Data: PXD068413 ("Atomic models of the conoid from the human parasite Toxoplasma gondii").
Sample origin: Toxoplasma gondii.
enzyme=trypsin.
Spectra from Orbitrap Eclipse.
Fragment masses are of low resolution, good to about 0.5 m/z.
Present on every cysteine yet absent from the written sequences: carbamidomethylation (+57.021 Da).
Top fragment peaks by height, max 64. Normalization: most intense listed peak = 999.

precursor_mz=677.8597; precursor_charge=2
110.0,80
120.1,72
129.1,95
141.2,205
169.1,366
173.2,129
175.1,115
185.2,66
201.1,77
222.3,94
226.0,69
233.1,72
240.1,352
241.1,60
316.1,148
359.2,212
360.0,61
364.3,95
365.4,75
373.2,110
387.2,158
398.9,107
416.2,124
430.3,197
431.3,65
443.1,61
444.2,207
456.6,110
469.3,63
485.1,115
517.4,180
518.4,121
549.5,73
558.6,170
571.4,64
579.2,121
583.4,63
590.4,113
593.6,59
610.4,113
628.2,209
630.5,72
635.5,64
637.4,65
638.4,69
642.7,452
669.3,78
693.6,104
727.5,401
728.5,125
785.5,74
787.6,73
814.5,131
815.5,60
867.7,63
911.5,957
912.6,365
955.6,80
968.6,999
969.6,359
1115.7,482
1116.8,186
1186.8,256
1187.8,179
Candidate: APAFGPSPLSPASR
Conf.: confident
Modified residues: none
Elemental formula: C61H95N17O18
Calculated monoisotopic mass: 1353.7041 Da
Error: +0.6 ppm
Explained intensity: 79%
Bond coverage: 11 of 13
Organism: Toxoplasma gondii
Neutral mass: 1353.705 Da
Fragment ions: 120.1 is imm F | 141.2 is a2 | 169.1 is b2 | 175.1 is y1 | 222.3 is b3-H2O | 240.1 is b3 | 316.1 is y3-NH3 | 359.2 is a4 | 364.3 is y7++ | 387.2 is b4 | 398.9 is y8-H2O++ | 416.2 is a5 | 430.3 is y4 | 431.3 is y4 13C | 444.2 is b5 | 456.6 is y9++ | 485.1 is y10++ | 517.4 is y5 | 558.6 is y11++ | 610.4 is b7-H2O | 628.2 is b7 | 630.5 is y6 | 642.7 is y13++ | 727.5 is y7 | 728.5 is y7 13C | 814.5 is y8 | 815.5 is y8 13C | 911.5 is y9 | 912.6 is y9 13C | 968.6 is y10 | 969.6 is y10 13C | 1115.7 is y11 | 1116.8 is y11 13C | 1186.8 is y12 | 1187.8 is y12 13C